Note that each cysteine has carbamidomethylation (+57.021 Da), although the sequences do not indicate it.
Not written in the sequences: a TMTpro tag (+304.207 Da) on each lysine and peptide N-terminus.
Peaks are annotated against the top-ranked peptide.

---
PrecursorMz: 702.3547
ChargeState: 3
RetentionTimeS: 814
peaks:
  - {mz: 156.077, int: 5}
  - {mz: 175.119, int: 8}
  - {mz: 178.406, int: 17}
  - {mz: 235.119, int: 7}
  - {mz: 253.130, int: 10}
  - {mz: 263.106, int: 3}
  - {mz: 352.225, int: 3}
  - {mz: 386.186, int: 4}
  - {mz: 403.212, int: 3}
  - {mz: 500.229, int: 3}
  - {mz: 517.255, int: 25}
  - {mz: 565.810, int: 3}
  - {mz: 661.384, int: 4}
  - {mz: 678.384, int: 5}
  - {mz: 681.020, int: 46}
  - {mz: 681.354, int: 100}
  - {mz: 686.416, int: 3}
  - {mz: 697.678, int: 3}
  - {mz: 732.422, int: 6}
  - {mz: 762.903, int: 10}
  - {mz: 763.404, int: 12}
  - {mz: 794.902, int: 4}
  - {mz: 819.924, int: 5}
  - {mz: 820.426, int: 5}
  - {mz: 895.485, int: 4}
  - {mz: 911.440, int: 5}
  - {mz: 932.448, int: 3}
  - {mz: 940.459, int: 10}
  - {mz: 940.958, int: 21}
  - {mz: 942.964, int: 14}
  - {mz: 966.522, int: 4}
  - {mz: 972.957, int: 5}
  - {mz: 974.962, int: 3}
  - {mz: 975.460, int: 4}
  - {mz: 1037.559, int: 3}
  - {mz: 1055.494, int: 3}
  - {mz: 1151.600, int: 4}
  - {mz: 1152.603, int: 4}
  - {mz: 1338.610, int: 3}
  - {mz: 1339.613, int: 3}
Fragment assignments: 175.119 = y1 +R, 403.212 = y3 +PM, 517.255 = y4 +N, 352.225 = b3(2+) +IER, 565.810 = b8(2+), 794.902 = b12(2+), 386.186 = y3-NH3, 500.229 = y4-NH3, 911.440 = y8-CH4SO, 1055.494 = y10-CH4SO, 1338.610 = y13-CH4SO, 686.416 = b3-NH3, 681.020 = precursor-CH4SO(3+), 681.354 = precursor-CH4SO(3+) isotope, 1339.613 = y13-CH4SO isotope
Suggested sequence: IERPGEGSPM[+15.9949]VDNPMR, highly likely
Mods: oxidation on M10 | Elemental formula: C81[13C]7H146N24[15N]2O29S2 | Calculated monoisotopic mass: 2104.0366 Da | Matched intensity: 56% | Cleavages seen: 5 of 15 | Protein match: E3 ubiquitin-protein ligase UHRF1 (UHRF1, Q96T88) | Residues: 280-295 | Measured neutral mass: 2104.042 Da | Order taken from the database: I1-R3, P4-S8, P9-D12, P14-M15

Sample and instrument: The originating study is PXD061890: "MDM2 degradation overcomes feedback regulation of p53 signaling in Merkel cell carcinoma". Organism: Homo sapiens. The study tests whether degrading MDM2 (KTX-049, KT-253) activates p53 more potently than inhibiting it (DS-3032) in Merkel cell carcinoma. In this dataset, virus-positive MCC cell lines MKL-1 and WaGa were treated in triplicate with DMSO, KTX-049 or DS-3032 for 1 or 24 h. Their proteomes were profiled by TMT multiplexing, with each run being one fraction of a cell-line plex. The enzyme used for digestion was trypsin. The mass spectrometer used was Orbitrap Fusion Lumos, with HCD as the fragmentation method.